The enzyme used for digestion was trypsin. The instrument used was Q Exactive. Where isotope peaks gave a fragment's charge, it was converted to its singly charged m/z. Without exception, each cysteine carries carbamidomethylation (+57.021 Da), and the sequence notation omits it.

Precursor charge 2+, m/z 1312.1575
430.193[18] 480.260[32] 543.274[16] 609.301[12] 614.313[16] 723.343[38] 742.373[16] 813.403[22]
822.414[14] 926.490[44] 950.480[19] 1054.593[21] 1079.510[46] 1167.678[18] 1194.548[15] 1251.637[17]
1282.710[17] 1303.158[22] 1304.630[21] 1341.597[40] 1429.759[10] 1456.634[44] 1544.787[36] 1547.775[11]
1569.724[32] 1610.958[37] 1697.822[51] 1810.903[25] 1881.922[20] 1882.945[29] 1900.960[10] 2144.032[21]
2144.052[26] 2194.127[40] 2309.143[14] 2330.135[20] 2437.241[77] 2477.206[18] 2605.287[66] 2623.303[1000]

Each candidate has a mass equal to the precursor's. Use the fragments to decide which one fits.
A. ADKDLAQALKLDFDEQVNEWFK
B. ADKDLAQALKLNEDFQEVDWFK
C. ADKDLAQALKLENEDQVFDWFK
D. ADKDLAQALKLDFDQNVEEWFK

The answer is ADKDLAQALKLDFDEQVNEWFK, option A.

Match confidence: confident, 99%
Interpreted peaks: parent = 2623.303; y20 = 2437.241; y13 = 1697.822; y8 = 1079.510; y11 = 1456.634; b9 = 926.490; y18 = 2194.127; y10 = 1341.597; y5 = 723.343; b14 = 1544.787; y3 = 480.260; y12 = 1569.724; b17-H2O = 1882.945; b19 = 2144.052; y14 = 1810.903; parent-H2O^2 = 1303.158; b8 = 813.403; b10 = 1054.593; b20 = 2330.135; y15 = 1881.922; y7 = 950.480; b21 = 2477.206; b11 = 1167.678; b4 = 430.193; b12 = 1282.710; b6 = 614.313; b7 = 742.373; b5 = 543.274; y9 = 1194.548; y19 = 2309.143; y6 = 822.414; y4 = 609.301; b13 = 1429.759; b17 = 1900.960